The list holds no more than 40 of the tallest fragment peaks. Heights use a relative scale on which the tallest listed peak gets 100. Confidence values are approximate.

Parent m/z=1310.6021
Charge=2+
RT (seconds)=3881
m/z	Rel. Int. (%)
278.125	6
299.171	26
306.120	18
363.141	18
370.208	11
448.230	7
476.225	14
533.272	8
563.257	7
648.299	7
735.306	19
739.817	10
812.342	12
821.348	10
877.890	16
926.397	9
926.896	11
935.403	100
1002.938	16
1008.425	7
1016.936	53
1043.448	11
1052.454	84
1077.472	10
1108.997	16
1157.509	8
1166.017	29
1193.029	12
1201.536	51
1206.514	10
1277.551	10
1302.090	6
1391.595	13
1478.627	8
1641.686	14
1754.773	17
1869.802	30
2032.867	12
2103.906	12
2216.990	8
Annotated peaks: 278.125 a3; 299.171 internal AIN; 306.120 b3; 363.141 b4; 370.208 internal AINA; 448.230 a5; 476.225 b5; 563.257 b6; 735.306 b8; 739.817 b15^2; 812.342 b16-H2O^2; 821.348 b16^2; 877.890 b17^2; 926.397 b18-H2O^2; 926.896 b18-NH3^2; 935.403 b18^2; 1008.425 b19-NH3^2; 1016.936 b19^2; 1043.448 b20-H2O^2; 1052.454 b20^2; 1077.472 b11; 1108.997 b21^2; 1157.509 b22-NH3^2; 1166.017 b22^2; 1193.029 b23-NH3^2; 1201.536 b23^2; 1206.514 b12; 1277.551 b13; 1302.090 parent-NH3^2; 1391.595 b14; 1478.627 b15; 1641.686 b16; 1754.773 b17; 1869.802 b18; 2032.867 b19; 2103.906 b20; 2216.990 b21
Assignment: AN[-17.0265]HGLSGDARDEANSYLDYAINALS
Probability correct: 70%
Measured neutral mass: 2619.190 Da

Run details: Source species: Synechocystis sp. PCC 6803 substr. GT-I. The study asks why oscillating transcription under day-night cycles does not translate into oscillating protein levels in cyanobacteria. Synechocystis sp. PCC 6803 was grown in a turbidostat photobioreactor under an artificial sinusoidal day-night light regime and sampled at five diurnal time points in duplicate. The runs are the shotgun proteomics layer of a transcriptome, translatome and proteome comparison. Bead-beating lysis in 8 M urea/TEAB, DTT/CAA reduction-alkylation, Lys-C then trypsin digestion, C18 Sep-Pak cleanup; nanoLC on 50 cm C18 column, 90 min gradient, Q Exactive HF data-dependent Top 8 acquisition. Conditions of this sample: strain: PCC 6803 substrain GT-I; material: cells; medium: BG-11; setting: turbidostat photobioreactor, artificial day-night light regime, 7% CO2. The peptides result from digestion with trypsin. These are HCD spectra acquired on Q Exactive HF.